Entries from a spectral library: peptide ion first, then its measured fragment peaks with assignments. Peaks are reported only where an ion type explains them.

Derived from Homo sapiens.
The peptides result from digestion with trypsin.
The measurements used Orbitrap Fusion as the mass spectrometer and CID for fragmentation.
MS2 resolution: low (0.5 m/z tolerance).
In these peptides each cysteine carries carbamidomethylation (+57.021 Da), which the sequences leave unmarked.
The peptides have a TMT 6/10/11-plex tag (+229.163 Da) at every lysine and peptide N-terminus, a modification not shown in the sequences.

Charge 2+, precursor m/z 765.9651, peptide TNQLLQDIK
376.3/58 [y1]
377.2/5 [y1 iso1]
414.2/26 [y5-H2O^2]
489.3/44 [y2]
490.2/5 [y2 iso1]
586.4/4 [y3-H2O]
587.3/8 [y3-NH3]
604.3/9 [y3]
658.4/8 [a4]
668.3/5 [b4-H2O]
686.4/47 [b4]
687.5/12 [b4 iso1]
714.3/6 [y4-H2O]
732.4/41 [y4]
757.3/100 [p-H2O^2]
799.4/36 [b5]
800.4/6 [b5 iso1]
845.5/34 [y5]
927.5/4 [b6]
958.6/3 [y6]
1025.5/3 [b7-NH3]
1042.5/57 [b7]
1043.3/8 [b7 iso1]
1127.7/4 [a8]
1155.6/47 [b8]
1156.7/7 [b8 iso1]
1200.6/3 [y8]
Confidence in the match: 99%